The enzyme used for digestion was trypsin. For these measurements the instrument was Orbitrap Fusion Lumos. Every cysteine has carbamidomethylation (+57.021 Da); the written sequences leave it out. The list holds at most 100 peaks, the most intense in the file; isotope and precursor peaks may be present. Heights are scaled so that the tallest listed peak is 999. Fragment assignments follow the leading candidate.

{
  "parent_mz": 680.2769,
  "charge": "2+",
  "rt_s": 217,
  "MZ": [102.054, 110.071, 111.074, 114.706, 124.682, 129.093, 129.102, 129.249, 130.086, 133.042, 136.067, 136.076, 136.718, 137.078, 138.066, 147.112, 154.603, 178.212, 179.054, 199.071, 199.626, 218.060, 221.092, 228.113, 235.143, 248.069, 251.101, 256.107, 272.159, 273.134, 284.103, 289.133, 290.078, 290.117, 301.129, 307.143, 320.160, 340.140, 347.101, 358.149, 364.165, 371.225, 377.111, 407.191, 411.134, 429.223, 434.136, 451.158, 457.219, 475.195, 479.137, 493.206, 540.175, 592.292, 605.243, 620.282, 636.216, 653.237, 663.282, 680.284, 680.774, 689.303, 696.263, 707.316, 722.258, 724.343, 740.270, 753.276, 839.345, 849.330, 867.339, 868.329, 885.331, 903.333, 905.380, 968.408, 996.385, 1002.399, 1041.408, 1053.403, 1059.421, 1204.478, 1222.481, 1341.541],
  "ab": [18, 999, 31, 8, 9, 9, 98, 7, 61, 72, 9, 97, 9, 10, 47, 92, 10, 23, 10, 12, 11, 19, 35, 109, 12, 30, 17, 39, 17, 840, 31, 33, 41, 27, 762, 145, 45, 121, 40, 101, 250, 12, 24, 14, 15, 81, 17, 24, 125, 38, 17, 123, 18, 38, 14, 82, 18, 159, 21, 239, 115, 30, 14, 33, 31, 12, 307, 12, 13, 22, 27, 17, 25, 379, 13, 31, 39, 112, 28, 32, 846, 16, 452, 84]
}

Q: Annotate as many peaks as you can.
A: y1 +K (147.112); y2 +C (307.143); y3 +G (364.165); y4 +E (493.206); y5 +C (653.237); y6 +S (740.270); y7 +Y (903.333); y8 +V (1002.399); y9 +G (1059.421); y10 +Y (1222.481); b2 +HY (301.129); b3 +G (358.149); b4 +V (457.219); b5 +Y (620.282); b6 +S (707.316); b7 +C (867.339); b8 +E (996.385); b9 +G (1053.403); y1-H2O (129.102); y1-NH3 (130.086); y2-H2O (289.133); y2-NH3 (290.117); y4-H2O (475.195); y5-NH3 (636.216); y6-H2O (722.258); y9-H2O (1041.408); y10-H2O (1204.478); b3-H2O (340.140); b6-H2O (689.303); b7-H2O (849.330); a2 (273.134); a4 (429.223); a7 (839.345); int(GC) (218.060); int(YG) (221.092); int(SC) (248.069); int(YS) (251.101); int(CE) (290.078); int(YGV) (320.160); int(CEG) (347.101); int(SCE) (377.111); int(GVYS) (407.191); int(YSC) (411.134); int(SCEG) (434.136); int(YSCE) (540.175); imm(E) (102.054); imm(H) (110.071); imm(C(cam)) (133.042); imm(Y) (136.076); imm(H) iso1 (111.074); imm(Y) iso1 (137.078)

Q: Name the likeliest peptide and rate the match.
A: HYGVYSCEGCK
Certainty: 99%

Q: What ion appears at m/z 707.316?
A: The signal at m/z 707.316 is annotated b6: the first 6 residues (HYGVYS), charge 1+.

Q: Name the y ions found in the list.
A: y1, y2, y3, y4, y5, y6, y7, y8, y9 and y10.